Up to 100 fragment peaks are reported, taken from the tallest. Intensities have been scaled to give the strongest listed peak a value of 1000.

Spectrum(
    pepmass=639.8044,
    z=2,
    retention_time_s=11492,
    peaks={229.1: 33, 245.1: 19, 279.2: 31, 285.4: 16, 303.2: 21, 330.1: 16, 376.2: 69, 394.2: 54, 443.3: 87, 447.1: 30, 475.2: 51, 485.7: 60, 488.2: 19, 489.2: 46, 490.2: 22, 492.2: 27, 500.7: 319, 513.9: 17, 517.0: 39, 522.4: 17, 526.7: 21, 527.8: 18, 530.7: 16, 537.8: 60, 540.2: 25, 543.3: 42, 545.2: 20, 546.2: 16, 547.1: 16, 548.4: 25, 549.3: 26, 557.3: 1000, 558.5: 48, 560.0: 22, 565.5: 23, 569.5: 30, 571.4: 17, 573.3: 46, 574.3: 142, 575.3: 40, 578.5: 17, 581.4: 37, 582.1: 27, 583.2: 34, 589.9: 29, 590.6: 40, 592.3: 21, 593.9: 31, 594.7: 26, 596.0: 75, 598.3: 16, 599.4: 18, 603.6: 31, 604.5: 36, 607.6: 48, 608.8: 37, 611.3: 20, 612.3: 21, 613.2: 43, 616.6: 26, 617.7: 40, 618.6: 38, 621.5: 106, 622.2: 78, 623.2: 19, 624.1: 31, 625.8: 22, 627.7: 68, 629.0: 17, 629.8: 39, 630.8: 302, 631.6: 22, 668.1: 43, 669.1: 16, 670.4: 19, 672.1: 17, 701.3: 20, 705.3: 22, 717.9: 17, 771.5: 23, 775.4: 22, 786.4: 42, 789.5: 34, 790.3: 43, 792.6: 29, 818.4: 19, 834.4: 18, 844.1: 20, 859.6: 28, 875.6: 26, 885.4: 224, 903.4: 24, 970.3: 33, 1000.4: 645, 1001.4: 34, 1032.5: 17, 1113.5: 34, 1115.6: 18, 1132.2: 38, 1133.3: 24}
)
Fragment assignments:
279.2,y(2) +LF
394.2,y(3) +D
705.3,y(6) +PDV
574.3,b(3) +(+229.16)-DND
786.4,b(5) +PD
885.4,b(6) +V
1000.4,b(7) +D
1113.5,b(8) +L
376.2,y(3)-H2O
475.2,y(4)-H2O
557.3,b(3)-NH3
630.8,prec-H2O 2+
575.3,b(3) iso1
1001.4,b(7) iso1
Interpretation: (+229.16)-DNDPDVDLF
Est. probability: 99%
Modifications: a TMT 6/10/11-plex tag on the N-terminus
Elemental formula: C53[13C]4H84N11[15N]O21
Explained intensity: 48%
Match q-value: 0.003
Neutral mass: 1277.594 Da
Specificity: one end was not made by the enzyme
Order taken from the database: D1-D3, P4-D5

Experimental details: The sample analysed here came from Rattus norvegicus. Sample details: strain: Han Wistar (RjHan:WI); time: 12 weeks on diet; diet: CDAA and CSAA animals mixed in one TMT plex. The proteins had been digested by trypsin. Instrument: Orbitrap Fusion Lumos; fragmentation: CID. Fragment tolerance: 0.5 m/z.